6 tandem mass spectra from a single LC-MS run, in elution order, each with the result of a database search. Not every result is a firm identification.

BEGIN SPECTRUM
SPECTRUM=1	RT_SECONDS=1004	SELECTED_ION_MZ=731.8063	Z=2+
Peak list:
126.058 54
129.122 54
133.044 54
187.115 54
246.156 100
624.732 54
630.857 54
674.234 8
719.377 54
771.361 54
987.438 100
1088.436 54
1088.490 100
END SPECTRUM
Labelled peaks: 246.156 (y2), 771.361 (y6), 987.438 (y8), 1088.490 (y9), 674.234 (b6-H2O), 133.044 (imm C(cam))
Likeliest peptide: DVC[+57.0215]TSEHQEMAR
Confidence in the match: probable

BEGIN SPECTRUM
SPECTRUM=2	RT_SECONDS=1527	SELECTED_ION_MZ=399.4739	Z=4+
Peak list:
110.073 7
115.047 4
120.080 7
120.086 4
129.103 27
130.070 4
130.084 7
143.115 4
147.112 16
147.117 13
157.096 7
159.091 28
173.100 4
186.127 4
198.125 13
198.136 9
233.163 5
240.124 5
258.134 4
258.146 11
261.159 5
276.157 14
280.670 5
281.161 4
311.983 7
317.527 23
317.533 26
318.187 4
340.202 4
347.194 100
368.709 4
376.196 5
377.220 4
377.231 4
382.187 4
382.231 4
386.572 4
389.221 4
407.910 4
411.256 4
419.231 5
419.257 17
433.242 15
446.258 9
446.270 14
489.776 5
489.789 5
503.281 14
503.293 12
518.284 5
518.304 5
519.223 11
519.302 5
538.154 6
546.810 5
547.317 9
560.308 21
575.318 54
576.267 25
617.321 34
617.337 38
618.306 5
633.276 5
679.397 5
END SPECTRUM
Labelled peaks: 147.112 (y1), 276.157 (y2), 347.194 (y3), 446.258 (y4), 503.281 (y5), 560.308 (y6), 617.321 (y7), 679.397 (b6), 340.202 (b6^2), 433.242 (b7^2), 489.776 (b8^2), 518.284 (b9^2), 546.810 (b10^2), 575.318 (b11^2), 129.103 (y1-H2O), 130.084 (y1-NH3), 258.146 (y2-H2O), 130.070 (y2-NH3^2), 411.256 (b4-NH3), 547.317 (b5-H2O), 157.096 (int(GV)), 110.073 (imm H), 159.091 (imm W)
Likeliest peptide: KTVVHNWLGGGVAEK
Confidence in the match: secure

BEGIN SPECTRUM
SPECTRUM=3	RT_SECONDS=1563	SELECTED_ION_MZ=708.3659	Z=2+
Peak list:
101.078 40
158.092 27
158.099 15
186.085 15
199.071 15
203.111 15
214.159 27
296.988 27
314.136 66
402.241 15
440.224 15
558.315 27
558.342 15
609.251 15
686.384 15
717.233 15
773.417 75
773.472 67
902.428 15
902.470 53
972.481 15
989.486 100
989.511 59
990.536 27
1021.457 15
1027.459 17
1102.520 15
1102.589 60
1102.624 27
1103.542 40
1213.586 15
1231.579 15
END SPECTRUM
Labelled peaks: 402.241 (y3), 558.342 (y5), 686.384 (y6), 773.417 (y7), 902.470 (y8), 989.511 (y9), 1102.589 (y10), 186.085 (b2), 314.136 (b3), 972.481 (y9-NH3), 1213.586 (y11-NH3), 158.092 (a2)
Likeliest peptide: NAQLSESQGVNLR
Confidence in the match: secure

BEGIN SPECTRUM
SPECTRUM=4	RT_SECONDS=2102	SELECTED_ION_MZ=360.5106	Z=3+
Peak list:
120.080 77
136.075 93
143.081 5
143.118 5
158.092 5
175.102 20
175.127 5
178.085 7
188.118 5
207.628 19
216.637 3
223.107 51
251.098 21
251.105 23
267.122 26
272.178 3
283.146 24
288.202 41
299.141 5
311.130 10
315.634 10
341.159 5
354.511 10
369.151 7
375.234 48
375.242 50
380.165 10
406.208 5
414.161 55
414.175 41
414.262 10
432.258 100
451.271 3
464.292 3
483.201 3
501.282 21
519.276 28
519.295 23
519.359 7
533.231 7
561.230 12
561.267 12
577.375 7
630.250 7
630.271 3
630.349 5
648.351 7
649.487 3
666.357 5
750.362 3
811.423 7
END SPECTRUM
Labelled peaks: 288.202 (y2), 375.234 (y3), 188.118 (y3^2), 432.258 (y4), 216.637 (y4^2), 519.295 (y5), 666.357 (y6), 251.105 (b2), 414.161 (b3), 561.230 (b4), 158.092 (y1-NH3), 414.262 (y4-H2O), 207.628 (y4-H2O^2), 501.282 (y5-H2O), 648.351 (y6-H2O), 811.423 (y7-H2O), 406.208 (y7-H2O^2), 630.250 (b5-H2O), 223.107 (a2), 533.231 (a4), 354.511 (p-H2O^3), 120.080 (imm F), 136.075 (imm Y)
Likeliest peptide: SYYFSGSLR
Confidence in the match: secure

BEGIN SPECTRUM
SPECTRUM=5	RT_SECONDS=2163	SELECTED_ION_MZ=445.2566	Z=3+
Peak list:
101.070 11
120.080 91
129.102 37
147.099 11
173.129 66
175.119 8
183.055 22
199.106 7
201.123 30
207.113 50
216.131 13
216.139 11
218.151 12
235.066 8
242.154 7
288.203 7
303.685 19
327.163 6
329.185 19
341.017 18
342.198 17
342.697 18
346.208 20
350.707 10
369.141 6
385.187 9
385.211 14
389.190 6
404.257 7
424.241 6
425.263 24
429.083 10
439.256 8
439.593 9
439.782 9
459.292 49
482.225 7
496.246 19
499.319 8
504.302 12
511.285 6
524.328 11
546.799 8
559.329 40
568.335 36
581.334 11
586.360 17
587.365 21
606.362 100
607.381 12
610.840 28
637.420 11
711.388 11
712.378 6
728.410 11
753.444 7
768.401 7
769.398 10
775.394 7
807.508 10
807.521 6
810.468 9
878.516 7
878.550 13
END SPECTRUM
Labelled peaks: 218.151 (y2), 346.208 (y3), 459.292 (y4), 606.362 (y5), 303.685 (y5^2), 753.444 (y6), 810.468 (y7), 511.285 (y9^2), 546.799 (y10^2), 610.840 (y11^2), 524.328 (b5), 581.334 (b6), 728.410 (b7), 129.102 (y1-H2O), 201.123 (y2-NH3), 329.185 (y3-NH3), 711.388 (b7-NH3), 439.256 (p-H2O^3), 439.593 (p-NH3^3), 242.154 (int(LQ)), 101.070 (imm Q), 120.080 (imm F)
Likeliest peptide: IKAPNGFFLQAK
Confidence in the match: probable
Probable co-eluting peptide: TVQEAGLLVHLR (3+), giving 175.119 (y1), 288.203 (y2), 425.263 (y3), 637.420 (y5), 807.521 (y7), 878.550 (y8)

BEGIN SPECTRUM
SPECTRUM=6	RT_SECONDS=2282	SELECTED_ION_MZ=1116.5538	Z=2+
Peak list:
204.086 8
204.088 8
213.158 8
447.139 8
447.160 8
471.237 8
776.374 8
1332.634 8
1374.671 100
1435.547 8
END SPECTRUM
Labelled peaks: 776.374 (y7), 1374.671 (y14), 213.158 (b2)
Likeliest peptide: IVVSESGWPSAGGTQTTVDNAR
Confidence in the match: uncertain

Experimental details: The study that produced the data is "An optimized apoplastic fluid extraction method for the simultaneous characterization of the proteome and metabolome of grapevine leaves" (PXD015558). Source organism: Vitis vinifera. Sample conditions: material: leaf apoplastic fluid; extract: apoplastic proteins, methanol/ammonium acetate precipitated, in-gel trypsin digest. Proteins were cut into peptides with trypsin. Spectra were acquired on TripleTOF 6600.